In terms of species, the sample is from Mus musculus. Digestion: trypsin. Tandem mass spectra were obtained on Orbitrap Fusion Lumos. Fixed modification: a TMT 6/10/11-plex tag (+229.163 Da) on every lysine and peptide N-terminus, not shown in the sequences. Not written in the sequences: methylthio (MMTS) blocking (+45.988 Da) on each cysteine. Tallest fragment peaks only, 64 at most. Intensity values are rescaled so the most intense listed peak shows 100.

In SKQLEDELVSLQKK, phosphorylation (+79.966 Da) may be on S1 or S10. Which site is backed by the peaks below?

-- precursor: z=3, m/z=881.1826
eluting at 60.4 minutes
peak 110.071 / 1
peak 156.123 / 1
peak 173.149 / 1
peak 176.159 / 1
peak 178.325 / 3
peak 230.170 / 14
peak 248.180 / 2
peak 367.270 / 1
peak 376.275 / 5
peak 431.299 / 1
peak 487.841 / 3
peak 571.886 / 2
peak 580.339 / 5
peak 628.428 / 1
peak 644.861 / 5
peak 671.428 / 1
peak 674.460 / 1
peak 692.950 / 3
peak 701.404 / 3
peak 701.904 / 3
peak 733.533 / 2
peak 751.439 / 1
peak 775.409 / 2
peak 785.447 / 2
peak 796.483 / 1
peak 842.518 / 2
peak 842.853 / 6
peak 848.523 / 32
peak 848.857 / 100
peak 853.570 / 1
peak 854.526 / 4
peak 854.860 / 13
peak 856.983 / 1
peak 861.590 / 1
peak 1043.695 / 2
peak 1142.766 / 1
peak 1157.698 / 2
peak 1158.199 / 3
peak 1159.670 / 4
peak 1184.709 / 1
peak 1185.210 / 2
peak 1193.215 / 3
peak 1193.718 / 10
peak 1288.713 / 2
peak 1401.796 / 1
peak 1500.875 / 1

The modification resides on S10; written in full, SKQLEDELVS(ph)LQKK. S10, not S1, is consistent with b6 2+ at 580.339, b7 2+ at 644.861 and b6 at 1159.670.

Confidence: 99%
Peak labels: 230.170 is tag ion | 367.270 is y2 2+ | 376.275 is y1 | 431.299 is y3 2+ | 487.841 is y4 2+ | 571.886 is y6-H3PO4 2+ | 580.339 is b6 2+ | 628.428 is y7-H3PO4 2+ | 644.861 is b7 2+ | 674.460 is b2 | 692.950 is y8-H3PO4 2+ | 701.404 is b8 2+ | 701.904 is b8 2+ isotope | 733.533 is y2 | 785.447 is b10-H3PO4 2+ | 848.523 is prec-H3PO4 3+ | 861.590 is y3 | 1043.695 is y5-H3PO4 | 1142.766 is y6-H3PO4 | 1159.670 is b6 | 1288.713 is b7 | 1401.796 is b8 | 1500.875 is b9